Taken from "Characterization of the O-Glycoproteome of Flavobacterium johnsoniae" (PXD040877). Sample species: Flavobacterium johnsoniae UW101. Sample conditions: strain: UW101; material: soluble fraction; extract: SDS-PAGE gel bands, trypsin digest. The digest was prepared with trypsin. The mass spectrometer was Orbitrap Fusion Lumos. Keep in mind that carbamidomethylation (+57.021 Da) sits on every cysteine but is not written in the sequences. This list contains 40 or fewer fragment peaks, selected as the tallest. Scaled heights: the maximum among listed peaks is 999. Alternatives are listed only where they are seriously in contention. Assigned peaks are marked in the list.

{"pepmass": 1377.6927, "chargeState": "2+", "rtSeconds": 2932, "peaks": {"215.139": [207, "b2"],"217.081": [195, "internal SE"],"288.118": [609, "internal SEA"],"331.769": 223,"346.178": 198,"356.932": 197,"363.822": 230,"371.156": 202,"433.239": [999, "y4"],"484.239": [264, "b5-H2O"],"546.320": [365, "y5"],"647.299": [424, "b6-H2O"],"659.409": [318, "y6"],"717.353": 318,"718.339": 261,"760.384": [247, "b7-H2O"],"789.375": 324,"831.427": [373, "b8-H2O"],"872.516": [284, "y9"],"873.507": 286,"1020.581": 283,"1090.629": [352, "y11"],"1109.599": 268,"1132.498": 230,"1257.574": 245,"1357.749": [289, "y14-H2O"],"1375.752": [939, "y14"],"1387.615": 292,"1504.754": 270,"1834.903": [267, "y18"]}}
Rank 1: TISEAYLAALACDPTSAFGGVLIANTK (strong, 90%)
PTMs: only the fixed ones
Monoisotopic mass: 2753.3946 Da
Error: -8.6 ppm
From protein: Bifunctional purine biosynthesis protein PurH (purH, A5FJX9)
Location: 281-307
Order not shown by the fragments: T1-I2, S3-A9, L10-D13, P14-S16, A17-F18, G19-V21, A24-K27